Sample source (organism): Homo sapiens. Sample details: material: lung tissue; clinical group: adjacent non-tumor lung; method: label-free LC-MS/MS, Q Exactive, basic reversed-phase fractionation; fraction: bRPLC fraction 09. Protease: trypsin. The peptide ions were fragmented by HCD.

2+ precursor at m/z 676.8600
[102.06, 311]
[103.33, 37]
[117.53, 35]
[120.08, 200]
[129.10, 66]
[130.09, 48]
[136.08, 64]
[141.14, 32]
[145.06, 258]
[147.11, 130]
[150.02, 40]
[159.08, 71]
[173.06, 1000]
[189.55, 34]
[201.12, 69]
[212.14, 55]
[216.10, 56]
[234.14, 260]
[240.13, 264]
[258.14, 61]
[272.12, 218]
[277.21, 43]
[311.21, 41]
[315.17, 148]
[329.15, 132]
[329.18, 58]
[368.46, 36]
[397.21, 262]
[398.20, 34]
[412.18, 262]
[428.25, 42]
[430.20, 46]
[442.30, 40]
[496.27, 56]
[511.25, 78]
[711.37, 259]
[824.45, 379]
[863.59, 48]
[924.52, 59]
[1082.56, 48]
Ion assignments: 147.11 is y1, 234.14 is y2, 397.21 is y3, 496.27 is y4, 711.37 is y6, 824.45 is y7, 173.06 is b1, 272.12 is b2, 329.15 is b3, 430.20 is b4, 129.10 is y1-H2O, 130.09 is y1-NH3, 412.18 is b4-H2O, 511.25 is b5-H2O, 145.06 is a1, 159.08 is internal GT, 201.12 is internal TV, 216.10 is internal SQ, 240.13 is internal VGT-H2O, 258.14 is internal VGT, 315.17 is internal SQV, 329.18 is internal LSQ, 428.25 is internal VLSQ, 102.06 is E immonium, 136.08 is Y immonium
First choice: [+43.0058]-EVGTVLSQVYSK
Certainty: 0.99
Runners-up: none found
Formula: C59H97N15O21 | Theoretical neutral mass: 1351.6983 Da | Share of listed intensity explained: 85% | Backbone bonds with an ion: 10 of 11 | Protein: Apolipoprotein B-100 (APOB, P04114) | Precursor neutral mass: 1351.705 Da | Residues the ladder does not order: S7-Q8